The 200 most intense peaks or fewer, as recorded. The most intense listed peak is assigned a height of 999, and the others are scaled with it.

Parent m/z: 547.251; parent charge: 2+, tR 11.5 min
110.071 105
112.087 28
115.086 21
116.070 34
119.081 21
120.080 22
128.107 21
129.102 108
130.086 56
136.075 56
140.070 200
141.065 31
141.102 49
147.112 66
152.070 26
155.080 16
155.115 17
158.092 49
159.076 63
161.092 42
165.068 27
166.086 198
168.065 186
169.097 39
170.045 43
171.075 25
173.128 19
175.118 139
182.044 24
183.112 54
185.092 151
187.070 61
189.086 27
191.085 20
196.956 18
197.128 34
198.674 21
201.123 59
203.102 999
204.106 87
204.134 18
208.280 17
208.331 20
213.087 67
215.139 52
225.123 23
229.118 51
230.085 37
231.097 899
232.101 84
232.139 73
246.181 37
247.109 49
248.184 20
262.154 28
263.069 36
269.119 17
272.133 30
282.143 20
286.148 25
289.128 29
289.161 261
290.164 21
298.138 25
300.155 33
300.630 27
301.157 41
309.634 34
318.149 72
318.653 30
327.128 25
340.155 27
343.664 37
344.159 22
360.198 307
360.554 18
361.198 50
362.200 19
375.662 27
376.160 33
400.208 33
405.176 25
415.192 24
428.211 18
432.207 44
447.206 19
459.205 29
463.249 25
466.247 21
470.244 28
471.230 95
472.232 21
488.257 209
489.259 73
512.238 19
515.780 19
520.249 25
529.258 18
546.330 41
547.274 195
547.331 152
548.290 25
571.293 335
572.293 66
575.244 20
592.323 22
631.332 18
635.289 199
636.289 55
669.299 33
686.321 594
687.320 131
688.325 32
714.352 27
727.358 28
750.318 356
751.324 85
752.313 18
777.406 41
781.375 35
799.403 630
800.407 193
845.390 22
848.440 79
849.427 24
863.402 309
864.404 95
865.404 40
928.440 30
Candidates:
1) TELDM(ox)QAGGR (very strong)
Mods: oxidation on M5
Explained intensity: 67%
Bonds covered: 8 of 9
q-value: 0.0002
Observed mass: 1092.487 Da
What each peak is: 112.087: imm R-NH3; 158.092: y1-NH3; 175.118: y1; 201.123: internal LD-CO; 203.102: a2; 204.106: a2 13C; 213.087: b2-H2O; 229.118: internal LD; 231.097: b2; 232.101: b2 13C; 232.139: y2; 263.069: internal DM(ox); 272.133: y3-NH3; 286.148: y6-CH4SO++; 289.161: y3; 290.164: y3 13C; 309.634: y6-NH3++; 318.149: y6++; 318.653: y6++ 13C; 343.664: y7-CH4SO++; 360.198: y4; 361.198: y4 13C; 362.200: y4 13C2; 375.662: y7++; 400.208: y8-CH4SO++; 432.207: y8++; 459.205: b4; 471.230: y5-NH3; 472.232: y5-NH3 13C; 488.257: y5; 489.259: y5 13C; 571.293: y6-CH4SO; 572.293: y6-CH4SO 13C; 635.289: y6; 636.289: y6 13C; 686.321: y7-CH4SO; 687.320: y7-CH4SO 13C; 688.325: y7-CH4SO 13C2; 750.318: y7; 751.324: y7 13C; 799.403: y8-CH4SO; 800.407: y8-CH4SO 13C; 845.390: y8-H2O; 863.402: y8; 864.404: y8 13C; 865.404: y8 13C2; 928.440: y9-CH4SO

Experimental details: Digestion was done with trypsin. Tandem mass spectra were obtained on Q Exactive by means of HCD fragmentation.